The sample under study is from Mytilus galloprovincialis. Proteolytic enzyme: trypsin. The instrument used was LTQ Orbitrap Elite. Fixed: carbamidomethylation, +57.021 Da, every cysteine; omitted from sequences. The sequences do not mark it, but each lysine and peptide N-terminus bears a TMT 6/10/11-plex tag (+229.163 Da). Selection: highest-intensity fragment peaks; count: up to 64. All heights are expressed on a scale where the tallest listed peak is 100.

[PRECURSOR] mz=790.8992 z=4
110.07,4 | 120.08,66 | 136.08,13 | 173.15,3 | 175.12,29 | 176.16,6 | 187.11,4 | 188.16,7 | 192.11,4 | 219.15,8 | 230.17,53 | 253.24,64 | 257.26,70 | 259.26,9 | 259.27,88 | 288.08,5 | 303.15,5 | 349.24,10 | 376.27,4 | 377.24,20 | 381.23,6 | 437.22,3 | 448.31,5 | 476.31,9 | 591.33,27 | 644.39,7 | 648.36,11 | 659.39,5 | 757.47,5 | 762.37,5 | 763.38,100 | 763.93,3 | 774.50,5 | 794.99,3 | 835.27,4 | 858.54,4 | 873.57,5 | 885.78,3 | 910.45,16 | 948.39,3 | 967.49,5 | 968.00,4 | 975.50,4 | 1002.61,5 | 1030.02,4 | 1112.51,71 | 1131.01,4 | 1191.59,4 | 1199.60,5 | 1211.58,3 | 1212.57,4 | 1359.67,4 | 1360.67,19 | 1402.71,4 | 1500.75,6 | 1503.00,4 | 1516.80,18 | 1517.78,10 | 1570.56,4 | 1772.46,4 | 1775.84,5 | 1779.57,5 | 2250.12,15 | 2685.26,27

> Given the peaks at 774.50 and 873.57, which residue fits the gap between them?
The separation is 99.07, consistent with valine (V) at residue mass 99.07.

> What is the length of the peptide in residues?
A total of 23 residues.

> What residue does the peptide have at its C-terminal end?
Residue: arginine (R).

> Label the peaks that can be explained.
y1 +R at 175.12 | y4 +IKE at 774.50 | y5 +V at 873.57 | y6 +E at 1002.61 | y10 at 1516.80 | y14++ at 975.50 | y18++ at 1199.60 | y21 +DGD at 2685.26 | b1 +F at 377.24 | b2 +V at 476.31 | b3 +D at 591.33 | b4 +G at 648.36 | b5 +D at 763.38 | b6 +F at 910.45 | b8 +SD at 1112.51 | b9 +V at 1211.58 | y3-NH3 at 644.39 | y4-NH3 at 757.47 | y9-NH3 at 1402.71 | a1 at 349.24 | a2 at 448.31 | int(DGD) at 288.08 | immonium F at 120.08 | immonium Y at 136.08 | cleaved tag at 230.17 | b9 M+1 at 1212.57

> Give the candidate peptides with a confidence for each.
1. FVDGDFSDVGGYRPCEQEVIKER (prob. 99%)

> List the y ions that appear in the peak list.
y1, y4, y5, y6, y10, y14, y18 and y21.